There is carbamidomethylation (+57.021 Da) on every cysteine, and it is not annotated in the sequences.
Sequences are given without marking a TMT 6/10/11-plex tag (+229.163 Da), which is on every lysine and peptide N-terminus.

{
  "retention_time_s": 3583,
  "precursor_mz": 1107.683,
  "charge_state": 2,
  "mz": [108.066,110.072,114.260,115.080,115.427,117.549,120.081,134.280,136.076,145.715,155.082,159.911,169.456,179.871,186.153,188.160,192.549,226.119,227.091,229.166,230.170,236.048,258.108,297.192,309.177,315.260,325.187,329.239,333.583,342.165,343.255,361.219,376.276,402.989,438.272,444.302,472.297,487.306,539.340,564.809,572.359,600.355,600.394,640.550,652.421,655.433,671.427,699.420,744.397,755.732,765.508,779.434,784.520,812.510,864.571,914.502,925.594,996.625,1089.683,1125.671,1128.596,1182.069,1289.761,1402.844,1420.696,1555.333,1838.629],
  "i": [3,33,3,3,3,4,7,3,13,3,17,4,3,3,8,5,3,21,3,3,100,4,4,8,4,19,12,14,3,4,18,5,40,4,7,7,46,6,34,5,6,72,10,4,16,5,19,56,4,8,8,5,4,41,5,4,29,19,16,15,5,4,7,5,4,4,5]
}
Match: IEQVILAEPGAVLLYK (prob. 99%)
PTMs: only the fixed ones | Chemical formula: C99[13C]8H178N20[15N]2O27 | Intensity explained: 75% | Cleavages seen: 13 of 15 | Protein's organism: Mus musculus
Peak identities:
Imm-Y 136.08
int. PG 155.08
int. PGA 226.12
cleaved tag 230.17
int. EQ 258.11
a1 315.26
int. PGAV 325.19
b1 343.26
y1 376.28
int. PGAVL 438.27
a2 444.30
b2 472.30
y2 539.34
a3 572.36
b3 600.36
y3 652.42
a4 671.43
b4 699.42
y4 765.51
b5 812.51
y5 864.57
b6 925.59
b7 996.63
y8 1089.68
b8 1125.67
y10 1289.76
y11 1402.84

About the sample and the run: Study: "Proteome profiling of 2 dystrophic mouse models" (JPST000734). Sample: Mus musculus. Sample conditions: strain: C57BL/6 background; material: tibialis anterior muscle; health: mixed: healthy and Duchenne muscular dystrophy models; time: 80 weeks of age; multiplexed genotypes: wild type, mdx, mdx52 (3 mice each); fraction: IEF fraction 48. The protease here was trypsin. Precursors were fragmented using HCD; instrument: Q Exactive.